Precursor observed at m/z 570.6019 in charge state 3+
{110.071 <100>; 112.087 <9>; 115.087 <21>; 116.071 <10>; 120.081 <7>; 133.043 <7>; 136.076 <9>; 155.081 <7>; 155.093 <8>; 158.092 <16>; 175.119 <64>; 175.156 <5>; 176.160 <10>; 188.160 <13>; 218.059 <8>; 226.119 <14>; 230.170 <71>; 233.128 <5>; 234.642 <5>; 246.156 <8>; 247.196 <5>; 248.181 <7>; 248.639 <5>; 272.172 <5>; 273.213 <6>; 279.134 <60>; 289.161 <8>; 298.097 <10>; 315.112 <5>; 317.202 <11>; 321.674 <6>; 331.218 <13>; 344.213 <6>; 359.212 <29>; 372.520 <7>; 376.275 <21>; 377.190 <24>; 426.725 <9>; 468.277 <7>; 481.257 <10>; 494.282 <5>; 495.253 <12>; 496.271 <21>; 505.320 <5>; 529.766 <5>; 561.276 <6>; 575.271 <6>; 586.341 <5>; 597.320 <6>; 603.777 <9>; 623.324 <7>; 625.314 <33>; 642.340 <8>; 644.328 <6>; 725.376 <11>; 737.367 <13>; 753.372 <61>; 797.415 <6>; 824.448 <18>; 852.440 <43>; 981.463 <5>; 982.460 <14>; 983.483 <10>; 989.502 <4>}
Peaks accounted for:
y2 +PY 279.134
b1 +(tmt)-E 359.212
b2 +H 496.271
b2++ 248.639
b3 +E 625.314
b4 +Q 753.372
b4++ 377.190
b5 +V 852.440
b5++ 426.725
b6 +H 989.502
b6++ 495.253
b7++ +C(cam) 575.271
b8++ +G 603.777
a1 331.218
a2 468.277
a3 597.320
a4 725.376
a5 824.448
int GP 155.081
int C(cam)G 218.059
int PQ 226.119
int HC(cam) 298.097
int C(cam)GP 315.112
immonium H 110.071
immonium C(cam) 133.043
immonium Y 136.076
whole tag 230.170
Potential peptides:
1. (tmt)-EHEQVHC(cam)GPQPY: 99%
PTMs: a TMT 6/10/11-plex tag on the N-terminus and carbamidomethylation on C7
Chemical formula: C71[13C]4H109N20[15N]O23S
Mass error: +0.5 ppm
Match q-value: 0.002
Protein match: Zinc finger protein Rlf (RLF, Q13129)
Organism: Homo sapiens
Peptide ends: one end was not made by the enzyme
Residues the ladder does not order: P9-Q10, P11-Y12

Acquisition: The sample is from Homo sapiens. The sample: strain: KKU-213; material: biliary tract cancer cells; extract: whole proteome. Proteins were digested with trypsin. Data were collected on Q Exactive.